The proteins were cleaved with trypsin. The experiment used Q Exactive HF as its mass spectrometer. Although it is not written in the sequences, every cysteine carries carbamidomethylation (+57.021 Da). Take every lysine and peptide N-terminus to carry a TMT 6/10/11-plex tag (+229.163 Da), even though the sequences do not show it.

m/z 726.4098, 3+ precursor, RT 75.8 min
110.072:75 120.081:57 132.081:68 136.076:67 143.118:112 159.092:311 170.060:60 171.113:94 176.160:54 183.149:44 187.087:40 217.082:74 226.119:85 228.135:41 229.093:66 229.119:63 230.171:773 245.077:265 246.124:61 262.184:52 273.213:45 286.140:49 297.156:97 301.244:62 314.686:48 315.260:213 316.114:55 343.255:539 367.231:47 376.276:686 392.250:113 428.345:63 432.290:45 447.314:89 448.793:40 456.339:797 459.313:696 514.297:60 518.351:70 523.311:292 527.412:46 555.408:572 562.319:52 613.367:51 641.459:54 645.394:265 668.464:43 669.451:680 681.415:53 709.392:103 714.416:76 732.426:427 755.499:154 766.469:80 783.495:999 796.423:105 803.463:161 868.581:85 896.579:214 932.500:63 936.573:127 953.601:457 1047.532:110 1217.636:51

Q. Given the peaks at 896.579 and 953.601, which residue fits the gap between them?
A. Delta = 57.022; match: glycine (G) (residue mass 57.021).

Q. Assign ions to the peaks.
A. b5 (783.50) | b2 (456.34) | whole tag (230.17) | y2-CH4SO (459.31) | y1 (376.28) | b4 (669.45) | b3 (555.41) | b1 (343.26) | b7 (953.60) | y4-CH4SO (732.43) | Imm-W (159.09) | y2 (523.31) | internal DE (245.08) | y3-CH4SO (645.39) | b6 (896.58) | a1 (315.26) | y5-CH4SO (803.46) | a5 (755.50) | b7-NH3 (936.57) | internal LG-CO (143.12) | y7-CH4SO (1047.53) | y4 (796.42) | y3 (709.39) | internal LG (171.11) | a6 (868.58) | b5-NH3 (766.47) | internal DE-CO (217.08) | internal NN (229.09) | internal ID (229.12) | y6-CH4SO (932.50) | a2 (428.35) | internal DEA (316.11) | a4 (641.46) | y9-CH4SO (1217.64) | internal GID (286.14) | a3 (527.41) | internal NL (228.14)

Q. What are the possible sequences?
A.
  IIVNNLGIDEASWM[+15.9949]K, confident

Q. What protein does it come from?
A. Ryanodine receptor 1 (Ryr1, E9PZQ0), residues 3323 to 3337.